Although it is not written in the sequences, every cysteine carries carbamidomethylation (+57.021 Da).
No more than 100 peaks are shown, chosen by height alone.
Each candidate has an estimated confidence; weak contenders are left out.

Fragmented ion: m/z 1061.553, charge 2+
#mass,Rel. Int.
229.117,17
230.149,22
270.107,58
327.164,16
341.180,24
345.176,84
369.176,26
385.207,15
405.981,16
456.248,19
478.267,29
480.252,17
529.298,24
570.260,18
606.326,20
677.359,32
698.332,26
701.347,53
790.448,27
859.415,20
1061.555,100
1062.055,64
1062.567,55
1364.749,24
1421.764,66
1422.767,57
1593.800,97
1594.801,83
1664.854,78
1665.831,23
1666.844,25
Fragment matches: 478.267 y4+; 606.326 y5+ +Q; 677.359 y6+ +A; 790.448 y7+ +L; 1364.749 y13+; 1421.764 y14+ +G; 1593.800 y16+ +GD; 1664.854 y17+ +A; 230.149 b2+ +TK; 345.176 b3+ +D; 529.298 b5+ +IA; 701.347 b7+ +GD; 859.415 b9+ +GT; 327.164 b3-H2O+; 1061.555 precursor++; 229.117 internal DI; 1062.055 precursor++ iso1; 1422.767 y14+ iso1; 1594.801 y16+ iso1
Ranked matches:
1. TKDIAGDGTTTATVLAQSMIK, probability 0.99
Formula: C89H156N24O33S
Calculated mass: 2121.0987 Da
Intensity explained: 74%
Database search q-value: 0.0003
Neutral mass: 2121.091 Da
Order taken from the database: T1-K2, G6-D7, T10-V14, S18-K21

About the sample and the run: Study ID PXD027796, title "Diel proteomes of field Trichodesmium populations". The sample: organism: Trichodesmium; material: colonies of mixed morphology; setting: open ocean surface, subtropical Atlantic; extract: SDS protein extract, tryptic digest. Proteolysis was carried out with trypsin. The mass spectrometer used for acquisition was Q Exactive HF.